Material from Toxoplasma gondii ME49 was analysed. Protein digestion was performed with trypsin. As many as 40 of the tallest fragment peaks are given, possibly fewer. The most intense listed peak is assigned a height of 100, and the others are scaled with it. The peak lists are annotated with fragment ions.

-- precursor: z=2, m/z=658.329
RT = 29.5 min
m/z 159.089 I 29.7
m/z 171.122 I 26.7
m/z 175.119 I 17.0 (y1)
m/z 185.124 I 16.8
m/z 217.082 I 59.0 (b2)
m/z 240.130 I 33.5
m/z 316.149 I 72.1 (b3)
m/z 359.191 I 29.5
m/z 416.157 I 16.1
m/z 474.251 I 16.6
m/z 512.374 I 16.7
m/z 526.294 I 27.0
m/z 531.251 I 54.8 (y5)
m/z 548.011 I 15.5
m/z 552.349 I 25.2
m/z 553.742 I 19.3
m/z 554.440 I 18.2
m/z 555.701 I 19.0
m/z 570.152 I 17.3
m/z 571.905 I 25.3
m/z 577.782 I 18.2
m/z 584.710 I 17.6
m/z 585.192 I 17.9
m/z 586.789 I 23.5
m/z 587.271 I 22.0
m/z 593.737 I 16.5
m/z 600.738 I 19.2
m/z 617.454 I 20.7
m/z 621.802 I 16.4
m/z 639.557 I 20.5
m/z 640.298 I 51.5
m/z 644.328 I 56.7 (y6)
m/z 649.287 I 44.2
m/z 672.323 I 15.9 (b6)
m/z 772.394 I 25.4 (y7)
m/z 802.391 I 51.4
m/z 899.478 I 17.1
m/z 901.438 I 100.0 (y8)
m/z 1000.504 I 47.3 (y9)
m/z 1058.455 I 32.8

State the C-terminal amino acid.
The residue is arginine (R).

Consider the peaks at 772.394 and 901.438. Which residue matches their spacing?
The gap amounts to 129.044; the matching residue is glutamate (E) at residue mass 129.043.

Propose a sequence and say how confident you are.
1) SEVVEQLGDSPR (prob. 0.99)

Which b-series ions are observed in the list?
b2, b3 and b6.

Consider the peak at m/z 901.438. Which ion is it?
m/z 901.438: y8, the last 8 residues (EQLGDSPR), charge 1+.

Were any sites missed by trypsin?
The peptide contains none.